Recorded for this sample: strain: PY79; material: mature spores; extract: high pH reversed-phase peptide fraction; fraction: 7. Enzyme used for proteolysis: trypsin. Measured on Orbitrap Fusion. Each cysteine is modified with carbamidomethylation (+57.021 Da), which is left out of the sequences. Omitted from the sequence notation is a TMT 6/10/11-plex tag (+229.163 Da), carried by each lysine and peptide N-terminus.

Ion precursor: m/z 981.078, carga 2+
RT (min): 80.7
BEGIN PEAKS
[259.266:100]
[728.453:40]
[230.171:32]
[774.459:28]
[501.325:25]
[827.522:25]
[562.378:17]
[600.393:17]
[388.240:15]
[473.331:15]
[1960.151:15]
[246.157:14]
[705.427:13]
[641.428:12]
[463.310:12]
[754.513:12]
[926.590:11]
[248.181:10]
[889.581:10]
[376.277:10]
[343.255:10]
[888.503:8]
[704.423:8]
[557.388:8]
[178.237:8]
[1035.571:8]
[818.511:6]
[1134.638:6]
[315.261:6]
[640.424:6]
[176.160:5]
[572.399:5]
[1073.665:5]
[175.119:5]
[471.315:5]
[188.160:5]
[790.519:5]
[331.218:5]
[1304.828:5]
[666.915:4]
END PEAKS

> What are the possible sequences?
#1 TGIVQVVFNPDVSK - confident, 99%

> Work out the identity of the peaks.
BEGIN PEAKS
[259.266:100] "?"
[728.453:40] "b(5)"
[230.171:32] "whole tag"
[774.459:28] "y(5)"
[501.325:25] "b(3)"
[827.522:25] "b(6)"
[562.378:17] "y(3)"
[600.393:17] "b(4)"
[388.240:15] "b(2)"
[473.331:15] "a(3)"
[1960.151:15] "?"
[246.157:14] "?"
[705.427:13] "?"
[641.428:12] "?"
[463.310:12] "y(2)"
[754.513:12] "?"
[926.590:11] "b(7)"
[248.181:10] "?"
[889.581:10] "?"
[376.277:10] "y(1)"
[343.255:10] "?"
[888.503:8] "y(6)"
[704.423:8] "?"
[557.388:8] "?"
[178.237:8] "?"
[1035.571:8] "y(7)"
[818.511:6] "?"
[1134.638:6] "y(8)"
[315.261:6] "?"
[640.424:6] "?"
[176.160:5] "?"
[572.399:5] "a(4)"
[1073.665:5] "b(8)"
[175.119:5] "?"
[471.315:5] "?"
[188.160:5] "?"
[790.519:5] "?"
[331.218:5] "b(1)"
[1304.828:5] "?"
[666.915:4] "?"
END PEAKS

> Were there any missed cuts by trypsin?
No missed sites.